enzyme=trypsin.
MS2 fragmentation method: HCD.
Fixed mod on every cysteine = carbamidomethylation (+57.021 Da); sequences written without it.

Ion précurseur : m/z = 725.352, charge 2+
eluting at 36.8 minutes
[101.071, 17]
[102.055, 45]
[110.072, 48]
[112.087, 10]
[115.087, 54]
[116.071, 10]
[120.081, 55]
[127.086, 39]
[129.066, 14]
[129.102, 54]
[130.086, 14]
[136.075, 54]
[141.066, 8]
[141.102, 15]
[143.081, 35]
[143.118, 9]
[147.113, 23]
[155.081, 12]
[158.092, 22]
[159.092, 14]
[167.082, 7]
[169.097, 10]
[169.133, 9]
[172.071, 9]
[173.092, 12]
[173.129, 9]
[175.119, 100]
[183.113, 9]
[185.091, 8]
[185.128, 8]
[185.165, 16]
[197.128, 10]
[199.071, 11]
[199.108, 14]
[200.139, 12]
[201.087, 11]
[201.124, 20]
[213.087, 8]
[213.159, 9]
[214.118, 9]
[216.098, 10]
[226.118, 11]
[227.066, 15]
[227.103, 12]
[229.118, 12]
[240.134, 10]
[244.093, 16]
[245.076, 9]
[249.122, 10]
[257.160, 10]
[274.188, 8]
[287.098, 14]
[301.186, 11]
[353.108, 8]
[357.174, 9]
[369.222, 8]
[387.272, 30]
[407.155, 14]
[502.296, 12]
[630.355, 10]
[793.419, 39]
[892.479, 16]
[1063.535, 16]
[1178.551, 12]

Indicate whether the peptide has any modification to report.
No reportable modification.

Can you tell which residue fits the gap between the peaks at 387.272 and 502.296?
A residue mass of 115.027, that of aspartate (D), matches the observed gap of 115.024.

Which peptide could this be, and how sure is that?
AAEDGNVYQDLVR
Confidence in the match: secure

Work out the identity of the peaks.
| m/z | ion |
|---|---|
| 101.071 | imm Q |
| 102.055 | imm E |
| 112.087 | imm R-NH3 |
| 115.087 | a2 |
| 136.075 | imm Y |
| 143.081 | b2 |
| 158.092 | y1-NH3 |
| 175.119 | y1 |
| 257.160 | y2-NH3 |
| 274.188 | y2 |
| 287.098 | internal DGN |
| 357.174 | internal QDL |
| 387.272 | y3 |
| 407.155 | internal YQD |
| 502.296 | y4 |
| 630.355 | y5 |
| 793.419 | y6 |
| 892.479 | y7 |
| 1063.535 | y9 |

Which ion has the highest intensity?
The peak at m/z 175.119 is assigned to y1, which represents the last residue (R), charge 1+.

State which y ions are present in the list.
y1, y2, y3, y4, y5, y6, y7 and y9.

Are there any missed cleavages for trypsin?
No, none.

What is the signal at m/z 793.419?
Ion: y6. m/z: 793.419. Corresponds to the last 6 residues (YQDLVR), charge 1+.